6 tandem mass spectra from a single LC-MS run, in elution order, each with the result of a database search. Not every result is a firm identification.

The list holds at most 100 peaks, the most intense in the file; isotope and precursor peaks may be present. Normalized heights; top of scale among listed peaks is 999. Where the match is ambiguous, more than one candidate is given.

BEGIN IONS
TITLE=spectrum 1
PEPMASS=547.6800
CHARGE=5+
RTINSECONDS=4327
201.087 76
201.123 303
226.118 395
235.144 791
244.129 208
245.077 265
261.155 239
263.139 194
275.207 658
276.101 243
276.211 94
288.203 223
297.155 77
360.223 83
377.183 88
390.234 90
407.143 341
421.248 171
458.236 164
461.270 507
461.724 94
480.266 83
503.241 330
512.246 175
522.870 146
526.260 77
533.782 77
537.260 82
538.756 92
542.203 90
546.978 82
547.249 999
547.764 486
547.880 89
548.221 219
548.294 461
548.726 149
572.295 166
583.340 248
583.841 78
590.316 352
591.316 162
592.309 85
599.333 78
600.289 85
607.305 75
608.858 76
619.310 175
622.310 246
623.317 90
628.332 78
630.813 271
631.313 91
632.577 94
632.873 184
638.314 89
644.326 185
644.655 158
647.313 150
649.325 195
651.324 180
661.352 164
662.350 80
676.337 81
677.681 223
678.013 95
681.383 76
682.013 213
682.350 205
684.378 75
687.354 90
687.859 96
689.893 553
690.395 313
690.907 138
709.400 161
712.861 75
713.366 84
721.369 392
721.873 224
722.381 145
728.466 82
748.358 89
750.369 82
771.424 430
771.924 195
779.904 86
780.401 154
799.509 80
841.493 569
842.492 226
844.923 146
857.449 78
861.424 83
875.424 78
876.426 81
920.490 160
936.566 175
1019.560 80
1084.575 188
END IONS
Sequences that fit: {"(carb)-M(ox)QMLKLDKENALDRAEQAEADKK": 0.30, "(carb)-M(ox)QMLKLDKENAIDRAEQAEADKK": 0.30, "(carb)-MQM(ox)LKLDKENALDRAEQAEADKK": 0.15, "M(ox)QMLKLDK(carb)ENALDRAEQAEADKK": 0.05}
Neutral mass: 2733.364 Da
Annotation for the leading candidate: 275.21 -> y2; 390.23 -> y3; 461.27 -> y4; 590.32 -> y5; 661.35 -> y6; 630.81 -> y11^2; 687.35 -> y12^2; 779.90 -> y14^2; 644.33 -> y17^3; 682.01 -> y18^3; 649.33 -> b16^3; 572.30 -> y5-H2O; 276.21 -> y2 isotope; 591.32 -> y5 isotope; 631.31 -> y11^2 isotope; 644.66 -> y17^3 isotope; 662.35 -> y6 isotope; 682.35 -> y18^3 isotope; 687.86 -> y12^2 isotope; 780.40 -> y14^2 isotope

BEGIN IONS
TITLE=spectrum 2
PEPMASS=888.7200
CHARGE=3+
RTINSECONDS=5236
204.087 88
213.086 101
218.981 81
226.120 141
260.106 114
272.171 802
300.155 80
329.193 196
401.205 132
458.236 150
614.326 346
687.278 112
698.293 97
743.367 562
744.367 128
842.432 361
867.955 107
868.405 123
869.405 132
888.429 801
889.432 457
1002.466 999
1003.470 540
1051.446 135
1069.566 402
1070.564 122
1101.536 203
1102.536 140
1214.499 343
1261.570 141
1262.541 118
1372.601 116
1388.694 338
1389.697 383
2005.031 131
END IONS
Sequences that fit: {"GIETPQC(cam)DQSTGQC(cam)VC(cam)VEGVEGPR via the M+1 peak": 0.80}
Neutral mass: 2663.138 Da (M+1 peak)
Annotation: 272.17 -> y2; 329.19 -> y3; 458.24 -> y4; 614.33 -> y6; 743.37 -> y7; 842.43 -> y8; 1002.47 -> y9; 1101.54 -> y10; 1261.57 -> y11; 300.16 -> b3; 401.21 -> b4; 1372.60 -> y12-NH3; 226.12 -> PQ internal; 260.11 -> C(cam)V internal; 744.37 -> y7 isotope; 1003.47 -> y9 isotope; 1102.54 -> y10 isotope

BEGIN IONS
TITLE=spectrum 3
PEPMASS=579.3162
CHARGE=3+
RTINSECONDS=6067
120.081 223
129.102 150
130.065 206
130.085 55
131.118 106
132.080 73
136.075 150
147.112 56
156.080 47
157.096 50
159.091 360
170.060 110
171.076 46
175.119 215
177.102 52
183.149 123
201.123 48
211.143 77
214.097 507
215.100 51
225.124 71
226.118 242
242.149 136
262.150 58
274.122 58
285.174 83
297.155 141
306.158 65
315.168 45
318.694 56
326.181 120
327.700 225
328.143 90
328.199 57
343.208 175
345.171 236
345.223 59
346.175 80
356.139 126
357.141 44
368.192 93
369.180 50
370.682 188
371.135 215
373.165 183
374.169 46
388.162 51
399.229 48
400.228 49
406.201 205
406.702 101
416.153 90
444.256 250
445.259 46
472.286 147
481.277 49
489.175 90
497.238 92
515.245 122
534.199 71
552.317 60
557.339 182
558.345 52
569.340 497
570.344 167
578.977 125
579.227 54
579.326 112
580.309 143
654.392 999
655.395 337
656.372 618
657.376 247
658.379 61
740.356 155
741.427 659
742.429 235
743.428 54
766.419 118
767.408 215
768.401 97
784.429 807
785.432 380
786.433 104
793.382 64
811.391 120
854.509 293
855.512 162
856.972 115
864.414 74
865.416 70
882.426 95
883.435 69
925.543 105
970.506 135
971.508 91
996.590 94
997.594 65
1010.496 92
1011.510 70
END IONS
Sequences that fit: {"LQDGTPQAALSPLTPAR": 0.99}
Matched intensity: 38%
Bonds covered: 11 of 16
Neutral mass: 1734.927 Da
Stretches of unproven order: L1-Q2, D3-T5, P6-Q7, P15-A16
Annotation: 175.12 -> y1; 343.21 -> y3; 444.26 -> y4; 557.34 -> y5; 654.39 -> y6; 327.70 -> y6^2; 741.43 -> y7; 854.51 -> y8; 925.54 -> y9; 996.59 -> y10; 242.15 -> b2; 515.25 -> b5; 740.36 -> b7; 811.39 -> b8; 882.43 -> b9; 326.18 -> y3-NH3; 318.69 -> y6-H2O^2; 225.12 -> b2-NH3; 497.24 -> b5-H2O; 793.38 -> b8-H2O; 864.41 -> b9-H2O; 297.16 -> PQA internal; 368.19 -> PQAA internal; 481.28 -> PQAAL internal; 328.20 -> y6^2 isotope; 445.26 -> y4 isotope; 558.35 -> y5 isotope; 655.40 -> y6 isotope; 742.43 -> y7 isotope; 743.43 -> y7 2nd isotope; 855.51 -> y8 isotope; 865.42 -> b9-H2O isotope; 883.44 -> b9 isotope; 997.59 -> y10 isotope

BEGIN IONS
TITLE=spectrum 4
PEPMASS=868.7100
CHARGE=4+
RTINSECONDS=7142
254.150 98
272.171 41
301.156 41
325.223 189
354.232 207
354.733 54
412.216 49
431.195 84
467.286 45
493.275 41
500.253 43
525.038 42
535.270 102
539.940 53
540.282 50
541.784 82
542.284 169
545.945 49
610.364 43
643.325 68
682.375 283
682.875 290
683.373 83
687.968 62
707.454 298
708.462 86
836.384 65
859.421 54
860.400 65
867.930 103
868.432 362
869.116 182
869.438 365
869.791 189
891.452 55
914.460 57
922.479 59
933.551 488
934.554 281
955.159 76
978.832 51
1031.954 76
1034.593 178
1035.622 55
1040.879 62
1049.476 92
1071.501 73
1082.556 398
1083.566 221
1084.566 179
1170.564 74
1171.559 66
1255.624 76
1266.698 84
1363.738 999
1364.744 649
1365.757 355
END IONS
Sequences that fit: {"VGPVSAVGVTAPKDEAETTQAVPTMTPEPPIKPR via the M+1 peak": 0.60}
Neutral mass: 3470.811 Da (M+1 peak)
Annotation: 272.17 -> y2; 707.45 -> y6; 354.23 -> y6^2; 933.55 -> y8; 467.29 -> y8^2; 1034.59 -> y9; 1266.70 -> y11; 1363.74 -> y12; 682.38 -> y12^2; 254.15 -> b3; 610.36 -> b7; 493.28 -> b6-H2O; 412.22 -> APKD internal; 431.20 -> PTMT internal; 354.73 -> y6^2 isotope; 682.88 -> y12^2 isotope; 683.37 -> y12^2 2nd isotope; 708.46 -> y6 isotope; 934.55 -> y8 isotope; 1364.74 -> y12 isotope; 1365.76 -> y12 2nd isotope

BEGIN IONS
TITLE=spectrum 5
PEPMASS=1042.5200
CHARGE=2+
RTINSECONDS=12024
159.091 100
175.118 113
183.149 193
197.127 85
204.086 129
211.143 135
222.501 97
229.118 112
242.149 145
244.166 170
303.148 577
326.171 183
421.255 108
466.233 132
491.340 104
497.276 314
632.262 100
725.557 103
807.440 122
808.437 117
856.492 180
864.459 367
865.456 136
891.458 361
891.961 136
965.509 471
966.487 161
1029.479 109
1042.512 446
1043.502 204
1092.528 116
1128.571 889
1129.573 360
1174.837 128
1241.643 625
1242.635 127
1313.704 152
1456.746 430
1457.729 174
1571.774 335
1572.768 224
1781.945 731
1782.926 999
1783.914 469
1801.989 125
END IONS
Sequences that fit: {"(carb)-MKPLDGSALYTGSALDFVR": 0.90}
Matched intensity: 52%
Bonds covered: 10 of 18
Neutral mass: 2083.025 Da
Stretches of unproven order: M1-K2, P3-L4, G6-A8, S13-D16, F17-V18
Annotation: 175.12 -> y1; 421.26 -> y3; 807.44 -> y7; 864.46 -> y8; 965.51 -> y9; 1128.57 -> y10; 1241.64 -> y11; 1456.75 -> y14; 1571.77 -> y15; 891.46 -> y17^2; 303.15 -> b2; 183.15 -> PL-CO internal; 211.14 -> PL internal; 229.12 -> LD internal; 326.17 -> PLD internal; 808.44 -> y7 isotope; 865.46 -> y8 isotope; 891.96 -> y17^2 isotope; 1129.57 -> y10 isotope; 1572.77 -> y15 isotope

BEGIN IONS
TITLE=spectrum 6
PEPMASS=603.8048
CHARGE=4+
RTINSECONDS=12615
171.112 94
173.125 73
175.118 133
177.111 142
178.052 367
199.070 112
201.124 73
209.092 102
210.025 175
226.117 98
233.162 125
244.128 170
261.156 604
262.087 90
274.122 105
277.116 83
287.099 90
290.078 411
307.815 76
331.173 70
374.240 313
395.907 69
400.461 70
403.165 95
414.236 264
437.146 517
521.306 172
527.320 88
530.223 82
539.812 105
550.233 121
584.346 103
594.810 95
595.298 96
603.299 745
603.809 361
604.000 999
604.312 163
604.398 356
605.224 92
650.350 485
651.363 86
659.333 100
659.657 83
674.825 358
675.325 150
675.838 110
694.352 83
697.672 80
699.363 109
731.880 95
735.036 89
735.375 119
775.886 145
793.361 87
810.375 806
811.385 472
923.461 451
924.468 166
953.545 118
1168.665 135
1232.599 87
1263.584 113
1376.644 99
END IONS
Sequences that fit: {"IGN(deam)NFMDGLKDGIILC(cam)EFINK": 0.60, "IGNN(deam)FMDGLKDGIILC(cam)EFINK": 0.30}
These differ only in where the modification sits.
Neutral mass: 2411.190 Da
Annotation for the leading candidate: 261.16 -> y2; 374.24 -> y3; 521.31 -> y4; 650.35 -> y5; 810.38 -> y6; 923.46 -> y7; 171.11 -> b2; 1263.58 -> b12; 1376.64 -> b13; 244.13 -> y2-NH3; 793.36 -> y6-NH3; 530.22 -> b5-NH3; 287.10 -> GN(deam)N internal; 403.17 -> LC(cam)E internal; 414.24 -> DGLK internal; 437.15 -> C(cam)EF internal; 550.23 -> LC(cam)EF internal; 811.39 -> y6 isotope; 924.47 -> y7 isotope

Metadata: Organism of origin: Homo sapiens. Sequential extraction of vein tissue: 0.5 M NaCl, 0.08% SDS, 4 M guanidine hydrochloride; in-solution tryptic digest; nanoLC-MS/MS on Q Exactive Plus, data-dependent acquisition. The sample: material: saphenous vein tissue; clinical group: varicose vein; extract: 4 M guanidine hydrochloride extract. Protease: trypsin. The method of fragmentation was HCD.